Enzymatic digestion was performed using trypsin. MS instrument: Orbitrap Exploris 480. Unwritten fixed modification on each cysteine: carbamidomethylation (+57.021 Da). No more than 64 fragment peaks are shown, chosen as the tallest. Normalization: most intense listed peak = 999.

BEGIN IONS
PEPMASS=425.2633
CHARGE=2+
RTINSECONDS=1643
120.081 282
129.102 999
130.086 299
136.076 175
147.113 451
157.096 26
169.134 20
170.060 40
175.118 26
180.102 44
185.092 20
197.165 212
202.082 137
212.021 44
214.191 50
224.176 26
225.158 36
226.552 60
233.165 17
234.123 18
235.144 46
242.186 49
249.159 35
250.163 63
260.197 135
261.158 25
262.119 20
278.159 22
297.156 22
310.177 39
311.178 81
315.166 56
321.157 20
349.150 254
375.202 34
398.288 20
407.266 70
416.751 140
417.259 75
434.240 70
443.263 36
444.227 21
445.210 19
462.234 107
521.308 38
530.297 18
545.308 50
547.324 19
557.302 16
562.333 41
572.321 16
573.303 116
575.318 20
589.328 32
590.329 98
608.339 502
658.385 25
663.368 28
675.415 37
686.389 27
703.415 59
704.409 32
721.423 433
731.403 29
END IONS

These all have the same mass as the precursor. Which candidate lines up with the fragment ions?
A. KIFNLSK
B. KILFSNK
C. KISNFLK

Answer: C, KISNFLK.

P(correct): 0.99
Peaks accounted for: immonium F at 120.081 | y1-18 at 129.102 | y1-17 at 130.086 | y1 at 147.113 | internal SN at 202.082 | a2 at 214.191 | b2-18 at 224.176 | b2-17 at 225.158 | internal NF-28 at 234.123 | b2 at 242.186 | y2 at 260.197 | y4(2+) at 261.158 | internal NF at 262.119 | internal ISN-18 at 297.156 | internal ISN at 315.166 | internal SNF at 349.150 | internal NFL at 375.202 | y3 at 407.266 | precursor-17(2+) at 416.751 | b4 at 443.263 | internal ISNF at 462.234 | y4 at 521.308 | a5 at 562.333 | b5-18 at 572.321 | b5-17 at 573.303 | b5 at 590.329 | y5 at 608.339 | a6 at 675.415 | b6-17 at 686.389 | b6 at 703.415 | y6 at 721.423